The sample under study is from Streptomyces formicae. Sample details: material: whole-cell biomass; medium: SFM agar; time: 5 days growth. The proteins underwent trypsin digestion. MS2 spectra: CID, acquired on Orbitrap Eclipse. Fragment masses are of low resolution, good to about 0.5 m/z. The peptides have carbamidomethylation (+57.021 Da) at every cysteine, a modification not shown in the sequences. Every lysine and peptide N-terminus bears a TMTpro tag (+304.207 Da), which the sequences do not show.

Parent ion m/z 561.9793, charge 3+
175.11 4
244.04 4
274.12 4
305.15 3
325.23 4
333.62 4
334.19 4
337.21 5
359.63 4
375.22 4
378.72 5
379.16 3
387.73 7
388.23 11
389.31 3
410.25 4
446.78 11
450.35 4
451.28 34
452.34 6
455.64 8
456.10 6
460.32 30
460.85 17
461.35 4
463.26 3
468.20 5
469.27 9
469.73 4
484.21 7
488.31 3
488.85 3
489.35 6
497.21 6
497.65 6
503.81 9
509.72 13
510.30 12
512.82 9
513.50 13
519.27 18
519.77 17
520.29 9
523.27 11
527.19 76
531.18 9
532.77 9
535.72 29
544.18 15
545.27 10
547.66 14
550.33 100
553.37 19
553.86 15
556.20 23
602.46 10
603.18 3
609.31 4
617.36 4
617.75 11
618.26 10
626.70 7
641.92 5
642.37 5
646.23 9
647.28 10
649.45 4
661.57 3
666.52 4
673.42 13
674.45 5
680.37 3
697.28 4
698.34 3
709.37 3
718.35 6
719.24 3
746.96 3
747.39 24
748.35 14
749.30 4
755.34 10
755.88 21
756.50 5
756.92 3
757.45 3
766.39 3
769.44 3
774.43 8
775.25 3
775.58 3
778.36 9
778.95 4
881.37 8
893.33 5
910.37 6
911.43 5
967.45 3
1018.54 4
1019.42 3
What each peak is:
| m/z | ion |
|---|---|
| 175.11 | y1 |
| 274.12 | y2 |
| 446.78 | y7-18(2+) |
| 460.32 | b6-18(2+) |
| 469.27 | b6(2+) |
| 489.35 | b2 |
| 519.77 | b7(2+) |
| 531.18 | y4 |
| 532.77 | y9-18(2+) |
| 556.20 | precursor-18(3+) |
| 602.46 | b3 |
| 646.23 | y5 |
| 673.42 | b4 |
| 674.45 | b4 iso1 |
| 747.39 | y6 |
| 748.35 | y6 iso1 |
| 755.88 | b11(2+) |
| 774.43 | b5 |
| 775.25 | b5 iso1 |
| 910.37 | y7 |
Peptide: ALLATYTDEQVR, fairly high
PTMs: only the fixed ones; Formula: C68[13C]7H123N17[15N]2O24; Monoisotopic mass: 1682.9164 Da; Precursor mass error: -0.2 ppm; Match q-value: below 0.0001; Source protein: Glycerol operon regulatory protein (KY5_1791, A0A291Q528); Protein positions: 150-161; Residues whose order the peaks leave open: A1-L2, E9-Q10